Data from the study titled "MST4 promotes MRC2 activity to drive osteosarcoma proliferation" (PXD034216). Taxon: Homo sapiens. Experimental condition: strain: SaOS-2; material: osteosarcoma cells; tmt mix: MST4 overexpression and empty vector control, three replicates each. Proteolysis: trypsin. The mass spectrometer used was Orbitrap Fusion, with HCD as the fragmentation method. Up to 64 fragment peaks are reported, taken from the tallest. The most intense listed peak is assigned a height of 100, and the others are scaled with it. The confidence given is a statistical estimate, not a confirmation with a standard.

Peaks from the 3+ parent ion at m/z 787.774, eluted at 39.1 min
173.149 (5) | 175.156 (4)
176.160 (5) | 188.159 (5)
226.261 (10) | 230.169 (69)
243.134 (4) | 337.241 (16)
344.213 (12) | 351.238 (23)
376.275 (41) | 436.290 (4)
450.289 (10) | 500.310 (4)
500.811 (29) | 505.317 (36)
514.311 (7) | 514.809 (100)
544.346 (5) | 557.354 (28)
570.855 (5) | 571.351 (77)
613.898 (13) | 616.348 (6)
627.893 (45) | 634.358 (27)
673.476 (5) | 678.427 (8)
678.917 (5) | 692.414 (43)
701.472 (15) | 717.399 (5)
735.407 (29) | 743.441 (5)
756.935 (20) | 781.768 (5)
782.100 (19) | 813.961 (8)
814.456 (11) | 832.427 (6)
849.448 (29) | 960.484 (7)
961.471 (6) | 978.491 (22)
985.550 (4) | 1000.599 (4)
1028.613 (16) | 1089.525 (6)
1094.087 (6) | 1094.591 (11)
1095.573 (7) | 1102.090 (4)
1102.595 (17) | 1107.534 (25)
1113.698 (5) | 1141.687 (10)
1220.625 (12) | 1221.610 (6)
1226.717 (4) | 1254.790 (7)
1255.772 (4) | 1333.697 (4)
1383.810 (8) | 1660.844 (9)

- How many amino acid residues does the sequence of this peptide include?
  Residue count: 14.

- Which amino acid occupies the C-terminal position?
  K, that is, lysine.

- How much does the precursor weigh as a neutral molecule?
  2360.300 Da; that is (m/z − 1.00728) times 3.

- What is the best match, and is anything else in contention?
  (+229.16)-NK(+229.16)PTELLEENTEEK(+229.16)
How sure: 99%
Alternatives: n/a

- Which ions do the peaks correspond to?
  230.169,tag ion
243.134,int(EL)
344.213,b1
351.238,b2++
376.275,y1
450.289,b4++
505.317,y2
514.809,b5++
571.351,b6++
616.348,y3-H2O
627.893,b7++
634.358,y3
673.476,a2
692.414,b8++
701.472,b2
717.399,y4-H2O
735.407,y4
756.935,b9++
781.768,parent-H2O+++
782.100,parent-NH3+++
813.961,b10++
814.456,b10++ M+1
832.427,y5-NH3
849.448,y5
960.484,y6-H2O
961.471,y6-NH3
978.491,y6
1028.613,b5
1089.525,y7-H2O
1107.534,y7
1113.698,a6
1141.687,b6
1220.625,y8
1254.790,b7
1333.697,y9
1383.810,b8
1660.844,y12

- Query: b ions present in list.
  b1, b2, b4, b5, b6, b7, b8, b9 and b10.

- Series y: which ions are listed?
  y1, y2, y3, y4, y5, y6, y7, y8, y9 and y12.

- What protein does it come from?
  Golgin subfamily A member 4 (GOLGA4, Q13439), residues 1894 to 1907.